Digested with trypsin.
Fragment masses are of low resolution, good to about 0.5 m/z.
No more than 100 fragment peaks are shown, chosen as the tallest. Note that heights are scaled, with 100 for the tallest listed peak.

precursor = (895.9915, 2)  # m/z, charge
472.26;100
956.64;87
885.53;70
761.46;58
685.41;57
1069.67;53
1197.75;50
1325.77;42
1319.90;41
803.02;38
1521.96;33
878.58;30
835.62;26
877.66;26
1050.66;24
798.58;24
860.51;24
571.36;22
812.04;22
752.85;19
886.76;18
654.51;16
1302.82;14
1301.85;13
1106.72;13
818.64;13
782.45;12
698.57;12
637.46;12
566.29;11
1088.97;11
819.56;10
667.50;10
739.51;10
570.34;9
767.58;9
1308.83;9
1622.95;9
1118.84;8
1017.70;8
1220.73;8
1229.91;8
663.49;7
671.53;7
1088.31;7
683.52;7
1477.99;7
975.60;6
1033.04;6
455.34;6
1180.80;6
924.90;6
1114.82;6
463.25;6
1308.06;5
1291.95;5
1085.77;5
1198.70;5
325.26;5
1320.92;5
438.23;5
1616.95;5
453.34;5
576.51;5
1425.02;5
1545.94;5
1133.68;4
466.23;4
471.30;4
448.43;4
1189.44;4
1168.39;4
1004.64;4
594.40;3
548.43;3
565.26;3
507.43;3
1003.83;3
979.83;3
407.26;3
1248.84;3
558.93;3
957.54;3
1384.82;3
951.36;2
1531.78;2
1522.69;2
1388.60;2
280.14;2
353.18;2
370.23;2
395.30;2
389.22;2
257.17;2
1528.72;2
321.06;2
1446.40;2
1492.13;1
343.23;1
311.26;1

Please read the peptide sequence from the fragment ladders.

At charge 2+, a precursor m/z of 895.9915 gives a neutral mass of 1789.968 Da.

y ions, from the C-terminus, starting at water plus a proton (19.018):
y ion 472.26: +453.24 = residues left unassigned
y ion 571.36: +99.10 = V
y ion 685.41: +114.05 = N
y ion 798.58: +113.17 = L/I
y ion 885.53: +86.95 = S
y ion 956.64: +71.11 = A
y ion 1069.67: +113.03 = L/I
y ion 1197.75: +128.08 = K/Q
y ion 1325.77: +128.02 = K/Q
y ion 1521.96: +196.19 = a gap (could be P + V, in either order)
y ion 1622.95: +100.99 = T
Subtract the last y ion from the whole peptide (MH+): 168.03 = a gap (could be A + P, in either order)

The b series is read from the N-terminus and starts from a proton (1.007):
b ion 466.23: +465.22 = residues left unassigned
b ion 594.40: +128.17 = K/Q
b ion 835.62: +241.22 = a gap (could be K/Q + L/I, in either order)
b ion 1106.72: +271.10 = a gap (could be D + R, in either order)
b ion 1220.73: +114.01 = N
b ion 1319.90: +99.17 = V
b ion 1545.94: +226.04 = a gap (could be E + P, or L/I + L/I, in either order)
b ion 1616.95: +71.01 = A
Interval from the last b ion to the full peptide (MH+ less H2O): 156.02 = R

These steps get as far as <gap 168.03>T<gap 196.19>(K/Q)(K/Q)LASLNV<gap 226.04>AR, leaving the gaps open. Any L could be I.

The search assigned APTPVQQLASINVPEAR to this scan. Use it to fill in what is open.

The gap of 168.03 is AP, calculated 168.090.
The gap of 196.19 is PV, calculated 196.121.
The gap of 226.04 is PE, calculated 226.095.
The whole peptide comes to 1789.969 Da, against 1789.968 measured.

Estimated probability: 99%
What each peak is:
448.43,b5-18
455.34,y4-17
466.23,b5
472.26,y4
571.36,y5
576.51,b6-18
594.40,b6
654.51,y12-18^2
663.49,y12^2
667.50,y6-18
685.41,y6
761.46,y14^2
798.58,y7
803.02,y15-18^2
812.04,y15^2
835.62,b8
860.51,y16^2
885.53,y8
956.64,y9
957.54,y9 iso1
975.60,b10-18
1069.67,y10
1106.72,b11
1180.80,y11-17
1197.75,y11
1198.70,y11 iso1
1220.73,b12
1301.85,b13-18
1302.82,b13-17
1308.83,y12-17
1319.90,b13
1320.92,b13 iso1
1325.77,y12
1521.96,y14
1545.94,b15
1616.95,b16
1622.95,y15